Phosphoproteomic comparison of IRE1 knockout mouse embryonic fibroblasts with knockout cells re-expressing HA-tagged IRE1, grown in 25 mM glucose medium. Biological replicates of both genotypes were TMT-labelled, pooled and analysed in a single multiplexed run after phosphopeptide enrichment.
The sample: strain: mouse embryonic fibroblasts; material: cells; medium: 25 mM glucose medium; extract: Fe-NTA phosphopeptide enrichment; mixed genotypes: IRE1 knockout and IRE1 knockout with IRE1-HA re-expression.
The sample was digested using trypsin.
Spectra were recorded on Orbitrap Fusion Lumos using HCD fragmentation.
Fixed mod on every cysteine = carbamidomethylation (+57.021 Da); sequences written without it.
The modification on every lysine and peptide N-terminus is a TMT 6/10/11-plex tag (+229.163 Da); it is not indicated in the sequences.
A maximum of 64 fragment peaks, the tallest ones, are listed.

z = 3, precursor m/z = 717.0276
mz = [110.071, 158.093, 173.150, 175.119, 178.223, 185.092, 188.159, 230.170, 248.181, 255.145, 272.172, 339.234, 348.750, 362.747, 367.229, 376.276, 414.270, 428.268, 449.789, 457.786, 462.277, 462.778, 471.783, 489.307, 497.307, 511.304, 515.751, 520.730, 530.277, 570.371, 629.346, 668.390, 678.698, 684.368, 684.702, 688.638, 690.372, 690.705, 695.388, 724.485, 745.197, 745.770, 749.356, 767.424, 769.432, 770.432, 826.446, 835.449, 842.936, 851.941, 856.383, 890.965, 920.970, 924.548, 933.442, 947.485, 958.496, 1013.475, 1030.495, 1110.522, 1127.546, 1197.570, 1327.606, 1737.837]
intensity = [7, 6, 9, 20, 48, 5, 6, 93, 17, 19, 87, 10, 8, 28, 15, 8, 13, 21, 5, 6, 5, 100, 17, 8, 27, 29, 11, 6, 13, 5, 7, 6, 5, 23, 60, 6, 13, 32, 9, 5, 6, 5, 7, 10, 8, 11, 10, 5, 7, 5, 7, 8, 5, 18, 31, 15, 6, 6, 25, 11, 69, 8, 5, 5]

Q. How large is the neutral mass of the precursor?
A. That works out to 2148.061 Da: (m/z − 1.00728) × 3.

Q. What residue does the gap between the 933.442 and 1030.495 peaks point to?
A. Delta = 97.053; match: proline (P) (residue mass 97.053).

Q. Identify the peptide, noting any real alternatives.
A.
1. HKMS[+79.9663]PPPSSFNEPR - 0.99

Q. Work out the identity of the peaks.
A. 110.071 Imm-H | 158.093 y1-NH3+ | 175.119 y1+ | 185.092 internal PS | 230.170 tag ion | 255.145 y2-NH3+ | 272.172 y2+ | 339.234 a1+ | 362.747 b2++ | 367.229 b1+ | 428.268 b3++ | 462.778 b4-H3PO4++ | 489.307 internal KM | 511.304 b5-H3PO4++ | 515.751 y9++ | 684.368 p-H3PO4+++ | 695.388 b9-H3PO4++ | 724.485 b2+ | 749.356 y6+ | 842.936 y13-H3PO4++ | 924.548 b4-H3PO4+ | 933.442 y8+ | 1013.475 y9-NH3+ | 1030.495 y9+ | 1110.522 y10-NH3+ | 1127.546 y10+ | 1327.606 y12-H3PO4+

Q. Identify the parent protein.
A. Ribonucleoprotein PTB-binding 1 (Raver1, Q9CW46), residues 623 to 636; it is shared, with other genes numbering 1.

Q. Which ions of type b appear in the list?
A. b1, b2 and b3.

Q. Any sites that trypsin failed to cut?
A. missed=1; after K2.